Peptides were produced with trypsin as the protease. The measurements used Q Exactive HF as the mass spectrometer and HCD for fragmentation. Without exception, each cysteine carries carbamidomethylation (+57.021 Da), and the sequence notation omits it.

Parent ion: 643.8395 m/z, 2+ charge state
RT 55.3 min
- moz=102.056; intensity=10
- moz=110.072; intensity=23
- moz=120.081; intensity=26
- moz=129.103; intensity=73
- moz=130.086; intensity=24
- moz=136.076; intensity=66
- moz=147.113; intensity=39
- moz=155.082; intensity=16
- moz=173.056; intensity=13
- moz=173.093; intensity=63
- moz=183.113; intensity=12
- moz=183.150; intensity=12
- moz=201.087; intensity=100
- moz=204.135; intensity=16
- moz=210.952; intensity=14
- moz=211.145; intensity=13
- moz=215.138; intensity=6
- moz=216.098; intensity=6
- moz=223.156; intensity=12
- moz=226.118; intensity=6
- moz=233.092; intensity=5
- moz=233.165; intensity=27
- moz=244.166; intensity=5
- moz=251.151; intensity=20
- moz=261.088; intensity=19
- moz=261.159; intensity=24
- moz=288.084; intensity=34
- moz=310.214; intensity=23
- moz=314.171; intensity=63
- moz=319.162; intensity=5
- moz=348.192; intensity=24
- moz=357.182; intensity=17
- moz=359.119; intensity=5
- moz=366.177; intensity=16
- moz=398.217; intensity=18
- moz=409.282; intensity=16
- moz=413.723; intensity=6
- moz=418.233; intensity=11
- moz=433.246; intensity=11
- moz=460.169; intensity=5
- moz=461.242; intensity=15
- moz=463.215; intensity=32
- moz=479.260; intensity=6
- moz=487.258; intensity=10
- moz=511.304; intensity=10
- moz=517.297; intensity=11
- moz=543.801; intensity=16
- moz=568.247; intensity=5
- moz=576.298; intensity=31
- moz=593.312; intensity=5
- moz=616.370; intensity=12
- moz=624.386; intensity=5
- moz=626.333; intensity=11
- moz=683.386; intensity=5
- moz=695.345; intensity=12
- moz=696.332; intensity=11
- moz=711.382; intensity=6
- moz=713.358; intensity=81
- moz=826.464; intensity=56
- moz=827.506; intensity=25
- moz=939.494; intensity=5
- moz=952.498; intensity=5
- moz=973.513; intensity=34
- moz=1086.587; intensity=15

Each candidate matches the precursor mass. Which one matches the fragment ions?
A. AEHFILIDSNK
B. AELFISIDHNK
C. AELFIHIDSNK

C fits best.

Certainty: very high
Fragment matches: b2 at 201.087 | y6 at 713.358 | y1-H2O at 129.103 | a2 at 173.093 | b3 at 314.171 | y1 at 147.113 | y8 at 973.513 | y4 at 463.215 | y5 at 576.298 | imm(F) at 120.081 | y1-NH3 at 130.086 | y3 at 348.192 | y2 at 261.159 | imm(H) at 110.072 | internal IH at 251.151 | internal FIH at 398.217 | y6(2+) at 357.182 | y9(2+) at 543.801 | internal HID at 366.177 | b4 at 461.242 | y9 at 1086.587 | internal IH-CO at 223.156 | y6-H2O at 695.345 | y6-NH3 at 696.332 | a4 at 433.246 | internal LFIH at 511.304 | imm(E) at 102.056 | y8(2+) at 487.258 | y7(2+) at 413.723 | b6 at 711.382 | internal IHID at 479.260 | b8 at 939.494 | a6 at 683.386